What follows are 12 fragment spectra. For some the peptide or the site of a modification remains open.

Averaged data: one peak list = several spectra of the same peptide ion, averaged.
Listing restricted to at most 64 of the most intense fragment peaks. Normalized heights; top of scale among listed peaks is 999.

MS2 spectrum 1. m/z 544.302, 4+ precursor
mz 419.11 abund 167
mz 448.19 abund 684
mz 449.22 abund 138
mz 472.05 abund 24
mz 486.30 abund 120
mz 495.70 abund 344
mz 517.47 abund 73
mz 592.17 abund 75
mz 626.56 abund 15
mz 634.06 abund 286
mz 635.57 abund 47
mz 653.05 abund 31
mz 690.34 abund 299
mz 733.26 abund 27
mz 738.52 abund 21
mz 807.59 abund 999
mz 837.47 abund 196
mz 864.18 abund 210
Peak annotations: 807.59 (b8(2+)) | 448.19 (y3) | 690.34 (y5) | 634.06 (b5(2+)) | 864.18 (b9(2+)) | 837.47 (y6) | 419.11 (y6(2+)) | 449.22 (y3 iso1)
Suggested sequence: (+304.21)-VWK(+304.21)DEAFEIWSR [fairly high, 90%]
Calculated mass: 2173.1781 Da | Source protein: Methylenetetrahydrofolate reductase (NADH) 1 (MTHFR1, Q9SE60) | Protein positions: 538-549 | Protein's organism: Arabidopsis thaliana

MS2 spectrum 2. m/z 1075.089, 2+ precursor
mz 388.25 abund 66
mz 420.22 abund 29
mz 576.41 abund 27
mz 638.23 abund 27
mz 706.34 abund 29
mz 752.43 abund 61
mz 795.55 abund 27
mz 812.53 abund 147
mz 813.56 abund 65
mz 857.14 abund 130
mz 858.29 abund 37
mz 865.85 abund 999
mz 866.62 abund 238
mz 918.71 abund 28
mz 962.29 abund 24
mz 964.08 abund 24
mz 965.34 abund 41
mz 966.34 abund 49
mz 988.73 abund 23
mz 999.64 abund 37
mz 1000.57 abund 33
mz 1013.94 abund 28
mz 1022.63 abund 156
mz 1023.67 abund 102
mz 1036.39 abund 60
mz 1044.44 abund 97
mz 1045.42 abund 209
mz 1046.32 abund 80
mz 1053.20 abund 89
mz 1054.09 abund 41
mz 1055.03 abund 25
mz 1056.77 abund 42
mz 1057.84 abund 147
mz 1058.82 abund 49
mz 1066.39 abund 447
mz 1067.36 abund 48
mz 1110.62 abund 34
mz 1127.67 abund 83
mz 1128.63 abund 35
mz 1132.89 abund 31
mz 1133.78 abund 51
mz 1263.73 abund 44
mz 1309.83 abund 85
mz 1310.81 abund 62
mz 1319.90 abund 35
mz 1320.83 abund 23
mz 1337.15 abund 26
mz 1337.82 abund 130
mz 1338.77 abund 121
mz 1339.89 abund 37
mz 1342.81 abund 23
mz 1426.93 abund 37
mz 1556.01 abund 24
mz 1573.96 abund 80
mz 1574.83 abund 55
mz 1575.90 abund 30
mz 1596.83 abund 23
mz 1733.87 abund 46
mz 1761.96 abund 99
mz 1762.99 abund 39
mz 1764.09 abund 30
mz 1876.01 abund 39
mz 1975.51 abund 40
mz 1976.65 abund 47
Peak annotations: 865.85 (y15(2+)) | 1066.39 (parent-H2O(2+)) | 1022.63 (y10) | 812.53 (y8) | 1337.82 (b8) | 1338.77 (b8 iso1) | 1023.67 (y10 iso1) | 1761.96 (b12) | 1309.83 (a8) | 1127.67 (b6) | 1573.96 (y14) | 388.25 (y4) | 813.56 (y8 iso1) | 1574.83 (y14 iso1) | 1263.73 (y12) | 1876.01 (a14) | 1762.99 (b12 iso1) | 1426.93 (y13) | 999.64 (b5) | 1319.90 (b8-H2O) | 1128.63 (b6 iso1) | 1110.62 (b6-NH3) | 706.34 (b3-NH3) | 420.22 (b1) | 795.55 (y8-NH3) | 576.41 (b2) | 1556.01 (y14-H2O)
Suggested sequence: (+304.21)-DRFYLQPLPPTEAAAR [high, 99%]
Calculated mass: 2148.1634 Da | Source protein: Oxygen-evolving enhancer protein 3-1, chloroplastic (PSBQ1, Q9XFT3) | Protein positions: 111-126 | Protein's organism: Arabidopsis thaliana

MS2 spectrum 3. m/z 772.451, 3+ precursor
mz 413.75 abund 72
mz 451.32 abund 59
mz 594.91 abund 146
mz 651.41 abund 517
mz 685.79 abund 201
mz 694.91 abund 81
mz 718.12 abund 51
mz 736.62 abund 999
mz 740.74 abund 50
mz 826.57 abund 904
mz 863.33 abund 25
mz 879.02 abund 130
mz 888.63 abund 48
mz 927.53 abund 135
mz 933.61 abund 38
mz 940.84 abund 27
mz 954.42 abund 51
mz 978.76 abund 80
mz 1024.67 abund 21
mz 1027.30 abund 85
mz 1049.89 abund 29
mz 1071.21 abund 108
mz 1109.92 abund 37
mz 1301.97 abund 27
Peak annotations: 736.62 (b11-H2O(2+)) | 826.57 (y8) | 651.41 (b9(2+)) | 685.79 (b10-H2O(2+)) | 594.91 (b8(2+)) | 927.53 (y9) | 879.02 (b14(2+)) | 1071.21 (b18(2+)) | 694.91 (b10(2+)) | 413.75 (y8(2+)) | 1301.97 (b9)
Suggested sequence: (+304.21)-VWVGQNSLLSTPAVSAIIR [low, 60%]

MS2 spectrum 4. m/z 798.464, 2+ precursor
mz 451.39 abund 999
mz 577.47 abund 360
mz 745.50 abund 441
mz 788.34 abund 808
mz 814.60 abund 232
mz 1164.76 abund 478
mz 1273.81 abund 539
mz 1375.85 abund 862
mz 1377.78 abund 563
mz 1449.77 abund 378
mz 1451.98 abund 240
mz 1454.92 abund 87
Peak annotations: 451.39 (y1) | 745.50 (b5) | 577.47 (b3) | 814.60 (b6-H2O)
Suggested sequence: (+304.21)-QSGPASAEIK(+304.21) [fairly high, 90%]
Calculated mass: 1594.9140 Da | Source protein: Protein disulfide isomerase-like 1-1 (PDIL1-1, Q9XI01) | Protein positions: 139-148 | Protein's organism: Arabidopsis thaliana

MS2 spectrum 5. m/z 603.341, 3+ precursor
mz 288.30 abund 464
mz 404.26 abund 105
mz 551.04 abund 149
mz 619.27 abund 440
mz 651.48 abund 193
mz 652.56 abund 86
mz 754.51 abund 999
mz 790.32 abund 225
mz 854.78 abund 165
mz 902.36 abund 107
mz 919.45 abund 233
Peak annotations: 288.30 (y2) | 619.27 (y5) | 919.45 (y8) | 790.32 (b5) | 902.36 (y8-NH3) | 404.26 (b1)
Suggested sequence: (+304.21)-VIAAMVSNVEAMIR [fairly high, 90%]
Calculated mass: 1807.0003 Da | Source protein: Probable bifunctional methylthioribulose-1-phosphate dehydratase/enolase-phosphatase E1 (At5g53850, Q9FN41) | Protein positions: 342-355 | Protein's organism: Arabidopsis thaliana

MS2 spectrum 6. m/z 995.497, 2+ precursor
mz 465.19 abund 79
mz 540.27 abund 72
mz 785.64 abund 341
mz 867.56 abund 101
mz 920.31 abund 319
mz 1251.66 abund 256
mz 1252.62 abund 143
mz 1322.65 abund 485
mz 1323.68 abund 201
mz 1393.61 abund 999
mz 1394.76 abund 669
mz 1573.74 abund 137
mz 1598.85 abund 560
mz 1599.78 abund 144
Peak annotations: 1393.61 (b10) | 1394.76 (b10 iso1) | 1322.65 (b9) | 1251.66 (b8) | 1323.68 (b9 iso1) | 1252.62 (b8 iso1) | 867.56 (y9) | 540.27 (y5)
Suggested sequence: (+304.21)-LFEGNEEQAAGFLFGG [fairly high, 90%]
Calculated mass: 1988.9787 Da | Source protein: Protein DNA-DAMAGE INDUCIBLE 1 (DDI1, Q1EBV4) | Protein positions: 399-414 | Protein's organism: Arabidopsis thaliana

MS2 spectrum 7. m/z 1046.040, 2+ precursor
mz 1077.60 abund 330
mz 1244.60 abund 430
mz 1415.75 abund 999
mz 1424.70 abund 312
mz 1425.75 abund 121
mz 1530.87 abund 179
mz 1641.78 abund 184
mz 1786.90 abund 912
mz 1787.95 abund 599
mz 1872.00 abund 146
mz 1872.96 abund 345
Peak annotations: 1244.60 (y8) | 1077.60 (b8) | 1424.70 (b11) | 1425.75 (b11 iso1)
Suggested sequence: (+304.21)-SAVDGLTEMSESEK(+304.21) [low, 60%]

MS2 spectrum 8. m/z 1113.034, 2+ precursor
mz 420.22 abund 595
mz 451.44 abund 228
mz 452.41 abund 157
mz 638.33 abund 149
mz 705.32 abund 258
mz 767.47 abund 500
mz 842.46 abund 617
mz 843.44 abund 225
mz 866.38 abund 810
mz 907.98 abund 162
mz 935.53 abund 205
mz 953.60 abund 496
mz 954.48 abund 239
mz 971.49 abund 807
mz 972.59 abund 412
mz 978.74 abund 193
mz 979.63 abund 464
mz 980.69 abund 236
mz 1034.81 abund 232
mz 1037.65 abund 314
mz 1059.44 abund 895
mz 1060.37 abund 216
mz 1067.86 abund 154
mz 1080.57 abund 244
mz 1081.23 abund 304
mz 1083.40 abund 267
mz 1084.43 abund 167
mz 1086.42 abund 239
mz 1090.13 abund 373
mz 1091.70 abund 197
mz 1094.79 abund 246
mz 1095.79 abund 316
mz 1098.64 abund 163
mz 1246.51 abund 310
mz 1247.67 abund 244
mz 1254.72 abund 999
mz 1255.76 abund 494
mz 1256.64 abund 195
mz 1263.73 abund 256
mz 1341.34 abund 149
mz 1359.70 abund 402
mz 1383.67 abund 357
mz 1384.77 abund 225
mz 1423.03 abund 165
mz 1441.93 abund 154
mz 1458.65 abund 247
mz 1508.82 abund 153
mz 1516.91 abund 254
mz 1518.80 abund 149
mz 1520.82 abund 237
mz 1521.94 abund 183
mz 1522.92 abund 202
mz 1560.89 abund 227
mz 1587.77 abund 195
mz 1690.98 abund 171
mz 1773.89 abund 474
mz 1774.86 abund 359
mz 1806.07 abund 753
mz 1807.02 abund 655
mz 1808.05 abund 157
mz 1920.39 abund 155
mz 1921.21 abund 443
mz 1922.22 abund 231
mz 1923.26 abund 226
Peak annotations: 1254.72 (b7) | 866.38 (b4) | 971.49 (y9) | 842.46 (y8) | 420.22 (y4) | 767.47 (b3) | 1255.76 (b7 iso1) | 1773.89 (y15) | 979.63 (b5) | 972.59 (y9 iso1) | 1359.70 (y12) | 1774.86 (y15 iso1) | 1383.67 (b8) | 1246.51 (y11) | 705.32 (y7) | 1458.65 (y13) | 1247.67 (y11 iso1) | 1086.42 (y10) | 1520.82 (b9) | 980.69 (b5 iso1) | 1384.77 (b8 iso1) | 843.44 (y8 iso1) | 1587.77 (y14) | 1521.94 (b9 iso1) | 1690.98 (b11) | 638.33 (b2)
Suggested sequence: (+304.21)-FWEVIC(+57.02)DEHGIDSTGR [high, 99%]
Calculated mass: 2224.0526 Da | Source protein: Tubulin beta-5 chain (TUBB5, P29513) | Protein positions: 20-35 | Protein's organism: Arabidopsis thaliana

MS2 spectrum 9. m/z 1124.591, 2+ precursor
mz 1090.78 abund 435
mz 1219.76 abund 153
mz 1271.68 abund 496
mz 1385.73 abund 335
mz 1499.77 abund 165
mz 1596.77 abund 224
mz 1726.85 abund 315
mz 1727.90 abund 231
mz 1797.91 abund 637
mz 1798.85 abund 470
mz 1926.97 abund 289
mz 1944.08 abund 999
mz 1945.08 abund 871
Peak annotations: 1797.91 (b13) | 1271.68 (b8) | 1798.85 (b13 iso1) | 1090.78 (y7) | 1726.85 (b12) | 1727.90 (b12 iso1) | 1596.77 (b11-NH3) | 1219.76 (y8)
Suggested sequence: (+304.21)-TGNEC(+57.02)YELLNDLAK(+304.21) [fairly high, 90%]
Calculated mass: 2247.1667 Da | Source protein: GDSL esterase/lipase ESM1 (ESM1, Q9LJG3) | Protein positions: 225-238 | Protein's organism: Arabidopsis thaliana

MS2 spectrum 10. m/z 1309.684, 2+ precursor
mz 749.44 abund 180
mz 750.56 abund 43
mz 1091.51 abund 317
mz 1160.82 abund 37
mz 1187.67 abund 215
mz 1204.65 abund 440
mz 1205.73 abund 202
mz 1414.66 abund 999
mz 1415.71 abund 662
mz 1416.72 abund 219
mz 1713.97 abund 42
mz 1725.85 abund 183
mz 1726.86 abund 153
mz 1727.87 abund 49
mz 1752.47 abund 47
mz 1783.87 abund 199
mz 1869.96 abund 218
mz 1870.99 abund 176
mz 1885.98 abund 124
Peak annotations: 1414.66 (y13) | 1415.71 (y13 iso1) | 1204.65 (b9 or y11) | 1091.51 (b8 or y10) | 1869.96 (y18) | 1187.67 (b9-NH3 or y11-NH3) | 1725.85 (y16) | 749.44 (b4) | 1870.99 (y18 iso1) | 1726.86 (y16 iso1) | 1885.98 (b16) | 750.56 (b4 iso1) | 1713.97 (b14)
Suggested sequence: (+304.21)-FAILSGPTIPIIGEGDEEANDR [fairly high, 90%]
Calculated mass: 2617.3542 Da | Source protein: Probable glutamyl endopeptidase, chloroplastic (GEP, Q8VZF3) | Protein positions: 726-747 | Protein's organism: Arabidopsis thaliana

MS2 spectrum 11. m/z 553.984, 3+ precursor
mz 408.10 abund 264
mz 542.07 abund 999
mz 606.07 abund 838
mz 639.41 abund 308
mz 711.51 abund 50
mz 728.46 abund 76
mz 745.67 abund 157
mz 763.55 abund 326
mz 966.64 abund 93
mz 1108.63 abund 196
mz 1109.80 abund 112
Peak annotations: 1108.63 (b6) | 1109.80 (b6 iso1)
Suggested sequence: (+304.21)-WFMEPLTK(+304.21) [low, 60%]

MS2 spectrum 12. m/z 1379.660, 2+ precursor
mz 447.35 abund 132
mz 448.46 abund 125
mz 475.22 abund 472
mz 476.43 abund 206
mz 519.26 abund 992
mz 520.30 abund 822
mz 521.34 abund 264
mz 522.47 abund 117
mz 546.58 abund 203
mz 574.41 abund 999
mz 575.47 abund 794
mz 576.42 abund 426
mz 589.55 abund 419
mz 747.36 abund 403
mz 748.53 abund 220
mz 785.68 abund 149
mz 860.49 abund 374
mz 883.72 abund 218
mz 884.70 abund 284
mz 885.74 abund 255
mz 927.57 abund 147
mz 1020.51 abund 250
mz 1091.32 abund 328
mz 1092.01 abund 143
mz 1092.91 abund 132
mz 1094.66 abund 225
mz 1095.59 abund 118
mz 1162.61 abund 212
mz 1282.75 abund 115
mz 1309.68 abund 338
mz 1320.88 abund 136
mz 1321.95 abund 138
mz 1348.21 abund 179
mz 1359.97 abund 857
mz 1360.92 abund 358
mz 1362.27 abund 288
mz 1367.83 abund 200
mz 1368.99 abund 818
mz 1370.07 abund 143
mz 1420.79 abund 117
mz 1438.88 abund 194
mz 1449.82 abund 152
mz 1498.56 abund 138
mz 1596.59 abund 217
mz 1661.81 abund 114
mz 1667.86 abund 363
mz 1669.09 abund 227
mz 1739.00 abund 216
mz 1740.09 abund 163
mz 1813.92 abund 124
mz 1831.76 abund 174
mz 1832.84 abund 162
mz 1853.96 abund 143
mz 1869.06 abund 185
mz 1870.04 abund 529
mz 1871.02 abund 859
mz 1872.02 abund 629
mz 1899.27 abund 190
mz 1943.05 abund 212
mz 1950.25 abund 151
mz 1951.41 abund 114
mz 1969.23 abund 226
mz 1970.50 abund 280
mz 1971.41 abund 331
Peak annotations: 589.55 (b3) | 747.36 (y6) | 860.49 (y7) | 1667.86 (b12) | 1309.68 (y11) | 1020.51 (y8) | 748.53 (y6 iso1) | 1739.00 (b13) | 1162.61 (y10) | 1831.76 (y15) | 1740.09 (b13 iso1) | 1832.84 (y15 iso1) | 1449.82 (b10) | 927.57 (b6) | 1321.95 (b9 iso1) | 1320.88 (b9) | 1813.92 (y15-H2O)
Suggested sequence: (+304.21)-VGQPIQTYEEFAAC(+57.02)LPADEC(+57.02)R [fairly high, 90%]
Calculated mass: 2757.3045 Da | Source protein: Actin-depolymerizing factor 1 (ADF1, Q39250) | Protein positions: 46-66 | Protein's organism: Arabidopsis thaliana

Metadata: This sample is of Arabidopsis thaliana origin. Acquired with CID fragmentation. Expect fragment mass errors of up to 0.5 m/z.